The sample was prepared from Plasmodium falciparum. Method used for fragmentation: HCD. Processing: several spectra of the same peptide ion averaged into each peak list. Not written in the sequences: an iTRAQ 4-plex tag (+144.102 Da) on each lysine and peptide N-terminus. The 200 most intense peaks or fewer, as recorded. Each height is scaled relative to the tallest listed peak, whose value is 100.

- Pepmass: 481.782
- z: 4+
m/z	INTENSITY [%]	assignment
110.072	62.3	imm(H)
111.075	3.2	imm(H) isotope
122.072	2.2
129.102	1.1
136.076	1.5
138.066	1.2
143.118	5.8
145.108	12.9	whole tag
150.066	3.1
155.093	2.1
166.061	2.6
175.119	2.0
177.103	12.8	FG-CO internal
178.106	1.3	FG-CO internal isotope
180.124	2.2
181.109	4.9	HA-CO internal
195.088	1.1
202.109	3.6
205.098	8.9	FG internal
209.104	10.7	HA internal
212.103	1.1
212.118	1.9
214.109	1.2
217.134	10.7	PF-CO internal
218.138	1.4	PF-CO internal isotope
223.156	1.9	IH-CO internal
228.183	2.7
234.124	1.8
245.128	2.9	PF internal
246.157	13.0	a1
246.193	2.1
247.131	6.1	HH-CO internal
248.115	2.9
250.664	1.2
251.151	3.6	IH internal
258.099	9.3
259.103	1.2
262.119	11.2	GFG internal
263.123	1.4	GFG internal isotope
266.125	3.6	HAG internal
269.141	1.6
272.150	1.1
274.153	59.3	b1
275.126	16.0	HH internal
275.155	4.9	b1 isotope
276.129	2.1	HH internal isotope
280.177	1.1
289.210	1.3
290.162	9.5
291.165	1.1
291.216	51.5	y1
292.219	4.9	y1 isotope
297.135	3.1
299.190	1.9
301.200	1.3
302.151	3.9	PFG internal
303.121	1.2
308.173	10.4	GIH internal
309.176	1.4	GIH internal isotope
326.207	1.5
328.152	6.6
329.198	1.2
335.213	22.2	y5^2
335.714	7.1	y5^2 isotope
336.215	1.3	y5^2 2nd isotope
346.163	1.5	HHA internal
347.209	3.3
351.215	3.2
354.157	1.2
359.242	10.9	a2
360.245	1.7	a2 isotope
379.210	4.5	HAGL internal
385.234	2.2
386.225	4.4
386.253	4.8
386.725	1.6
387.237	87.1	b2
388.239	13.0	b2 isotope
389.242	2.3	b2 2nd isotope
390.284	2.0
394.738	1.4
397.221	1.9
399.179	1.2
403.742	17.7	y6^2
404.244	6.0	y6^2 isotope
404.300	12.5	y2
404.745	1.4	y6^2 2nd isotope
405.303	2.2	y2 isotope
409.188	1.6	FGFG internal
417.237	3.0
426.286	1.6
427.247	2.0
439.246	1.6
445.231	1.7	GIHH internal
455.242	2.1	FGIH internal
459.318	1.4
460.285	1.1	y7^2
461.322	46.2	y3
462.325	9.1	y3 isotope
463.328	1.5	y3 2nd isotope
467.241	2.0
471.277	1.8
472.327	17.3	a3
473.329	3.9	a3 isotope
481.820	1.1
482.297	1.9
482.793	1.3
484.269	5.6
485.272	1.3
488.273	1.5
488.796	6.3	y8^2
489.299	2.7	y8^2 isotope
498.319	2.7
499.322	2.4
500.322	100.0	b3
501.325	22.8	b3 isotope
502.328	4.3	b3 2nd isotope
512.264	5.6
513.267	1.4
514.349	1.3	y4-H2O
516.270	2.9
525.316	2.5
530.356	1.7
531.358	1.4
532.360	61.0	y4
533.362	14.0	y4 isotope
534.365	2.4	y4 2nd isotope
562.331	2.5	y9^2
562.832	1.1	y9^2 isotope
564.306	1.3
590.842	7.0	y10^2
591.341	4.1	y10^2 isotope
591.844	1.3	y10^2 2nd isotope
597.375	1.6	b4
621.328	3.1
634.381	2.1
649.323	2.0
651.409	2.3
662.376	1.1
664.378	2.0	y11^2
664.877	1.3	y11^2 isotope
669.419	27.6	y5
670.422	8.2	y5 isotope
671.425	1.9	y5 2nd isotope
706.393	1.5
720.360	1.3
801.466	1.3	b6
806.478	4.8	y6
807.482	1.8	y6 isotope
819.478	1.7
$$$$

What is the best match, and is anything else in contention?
{"EILPFGFGIHHAGLK": 0.99}

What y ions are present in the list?
y1, y2, y3, y4, y5, y6, y7, y8, y9, y10 and y11.

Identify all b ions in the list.
b1, b2, b3, b4 and b6.